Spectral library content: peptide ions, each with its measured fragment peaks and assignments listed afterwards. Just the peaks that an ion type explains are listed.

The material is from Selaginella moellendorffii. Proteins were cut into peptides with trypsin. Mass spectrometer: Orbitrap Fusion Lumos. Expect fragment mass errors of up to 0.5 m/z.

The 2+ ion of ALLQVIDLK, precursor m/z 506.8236
185.2,9 [b(2)] | 260.3,14 [y(2)] | 298.3,9 [b(3)] |
375.3,33 [y(3)] | 414.9,82 [y(7)^2] | 426.3,13 [b(4)] |
471.3,17 [y(4)-NH3 or y(8)^2] | 488.4,50 [y(4)] | 525.4,20 [b(5)] |
569.5,5 [y(5)-H2O] | 587.4,46 [y(5)] | 588.5,13 [y(5) 13C] |
638.6,33 [b(6)] | 697.5,4 [y(6)-H2O] | 698.5,6 [y(6)-NH3] |
715.6,63 [y(6)] | 716.6,25 [y(6) 13C] | 753.6,47 [b(7)] |
754.6,11 [b(7) 13C] | 828.7,100 [y(7)] | 829.7,43 [y(7) 13C] |
866.7,15 [b(8)] | 867.7,7 [b(8) 13C]
Match confidence: near certain

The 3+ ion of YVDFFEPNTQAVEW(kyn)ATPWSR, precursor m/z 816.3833
545.4,73 [y(4)] | 546.5,13 [y(4) 13C] | 646.5,53 [y(5)] |
647.5,16 [y(5) 13C] | 656.9,12 [b(11)^2] | 672.5,22 [b(5)] |
706.7,14 [b(12)^2] | 717.5,26 [y(6)] | 801.6,100 [b(6)] |
802.5,41 [b(6) 13C] | 888.8,19 [y(15)^2] | 892.7,7 [b(15)-H2O^2] |
901.8,33 [b(15)^2] | 907.5,21 [y(7)] | 952.3,28 [b(16)^2] |
962.2,20 [y(16)^2] | 1036.7,35 [y(8)] | 1037.7,17 [y(8) 13C] |
1135.8,9 [y(9)] | 1312.9,8 [b(11)] | 1412.0,11 [b(12)] |
1412.9,10 [b(12) 13C]
Match confidence: very likely

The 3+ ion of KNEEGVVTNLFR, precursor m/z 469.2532
322.3,26 [y(2)] | 325.9,34 [y(5)^2] | 329.4,14 [b(6)^2] |
375.4,53 [y(6)^2] | 378.9,43 [b(7)^2] | 429.4,56 [b(8)^2] |
435.4,16 [y(3)] | 463.5,100 [parent-H2O^3] | 486.5,9 [b(9)^2] |
543.1,46 [b(10)^2] | 549.5,38 [y(4)] | 550.5,10 [y(4) 13C] |
558.4,12 [b(5)] | 559.4,5 [b(5) 13C] | 616.7,12 [b(11)^2] |
633.4,12 [y(5)-NH3] | 634.5,5 [y(5)-NH3 13C] | 650.5,63 [y(5)] |
651.5,26 [y(5) 13C] | 657.5,77 [b(6)] | 658.5,28 [b(6) 13C] |
732.6,11 [y(6)-NH3] | 733.6,6 [y(6)-NH3 13C] | 749.6,19 [y(6)] |
750.7,7 [y(6) 13C] | 756.6,27 [b(7)] | 757.5,14 [b(7) 13C]
Match confidence: near certain